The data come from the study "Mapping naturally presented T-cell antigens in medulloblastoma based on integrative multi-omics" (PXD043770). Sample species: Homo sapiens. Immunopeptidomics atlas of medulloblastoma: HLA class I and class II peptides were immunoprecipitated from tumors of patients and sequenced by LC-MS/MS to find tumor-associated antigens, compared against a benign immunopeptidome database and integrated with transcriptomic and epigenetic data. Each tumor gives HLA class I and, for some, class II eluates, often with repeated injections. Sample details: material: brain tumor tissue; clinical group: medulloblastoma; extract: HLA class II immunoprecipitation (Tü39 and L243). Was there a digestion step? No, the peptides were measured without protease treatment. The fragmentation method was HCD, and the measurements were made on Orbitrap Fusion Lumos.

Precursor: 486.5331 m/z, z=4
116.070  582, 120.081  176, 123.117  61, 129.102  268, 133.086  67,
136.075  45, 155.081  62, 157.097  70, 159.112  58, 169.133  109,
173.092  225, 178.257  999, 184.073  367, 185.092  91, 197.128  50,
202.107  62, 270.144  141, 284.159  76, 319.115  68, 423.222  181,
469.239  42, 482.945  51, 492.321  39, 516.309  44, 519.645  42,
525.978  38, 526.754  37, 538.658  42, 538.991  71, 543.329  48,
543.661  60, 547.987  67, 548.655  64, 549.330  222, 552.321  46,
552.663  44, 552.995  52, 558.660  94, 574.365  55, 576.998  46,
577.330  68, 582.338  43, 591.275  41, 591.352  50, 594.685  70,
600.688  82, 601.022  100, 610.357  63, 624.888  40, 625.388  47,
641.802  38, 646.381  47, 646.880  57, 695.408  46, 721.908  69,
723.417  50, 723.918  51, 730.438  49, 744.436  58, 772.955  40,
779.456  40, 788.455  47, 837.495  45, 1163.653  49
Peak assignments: y(1) +P 116.07, y(2) +G 173.09, y(3) +P 270.14, b(2) +SP 185.09, b(3) +V 284.16, b(7) 788.46, b(10) +IVY 1163.65, b(10)^2+ 582.34, b(11)^2+ +K 646.38, b(13)^2+ +PV 744.44, b(15)^2+ +SV 837.50, b(15)^3+ 558.66, y(2)-H2O 155.08, b(14)-NH3^2+ 779.46, a(2) 157.10, imm Y 136.08, b(11)^2+ isotope 646.88
Rank 1: SPVKGYRIVYKPVSVPGP
Confidence: firm
Elemental formula: C92H147N23O23; Calculated monoisotopic mass: 1942.1040 Da; Bonds covered: 9 of 17; Source protein: Collagen alpha-1(XIV) chain (COL14A1, Q05707); Protein positions: 854-871; Protein's organism: Homo sapiens